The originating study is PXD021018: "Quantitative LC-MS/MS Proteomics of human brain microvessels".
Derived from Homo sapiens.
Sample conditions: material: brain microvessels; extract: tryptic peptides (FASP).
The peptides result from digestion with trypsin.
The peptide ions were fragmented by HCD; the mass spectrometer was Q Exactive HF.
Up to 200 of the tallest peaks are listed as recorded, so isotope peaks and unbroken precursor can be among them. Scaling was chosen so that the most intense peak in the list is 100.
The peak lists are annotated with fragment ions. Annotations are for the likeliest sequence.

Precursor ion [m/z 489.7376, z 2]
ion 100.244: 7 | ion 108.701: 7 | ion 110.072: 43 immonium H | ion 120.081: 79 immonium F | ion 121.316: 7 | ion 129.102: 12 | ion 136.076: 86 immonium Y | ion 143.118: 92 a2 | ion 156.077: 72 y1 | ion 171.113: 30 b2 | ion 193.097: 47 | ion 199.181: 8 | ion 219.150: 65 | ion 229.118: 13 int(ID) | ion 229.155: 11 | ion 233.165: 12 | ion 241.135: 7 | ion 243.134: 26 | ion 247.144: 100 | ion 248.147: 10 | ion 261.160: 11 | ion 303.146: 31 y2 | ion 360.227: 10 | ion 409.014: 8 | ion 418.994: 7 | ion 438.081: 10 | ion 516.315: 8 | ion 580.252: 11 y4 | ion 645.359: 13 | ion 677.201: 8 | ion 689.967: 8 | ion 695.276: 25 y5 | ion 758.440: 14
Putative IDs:
1. GLIDYNFH (99%)
Backbone bonds with an ion: 5 of 7 | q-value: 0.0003 | Measured neutral mass: 977.461 Da | Residues the ladder does not order: G1-L2, Y5-N6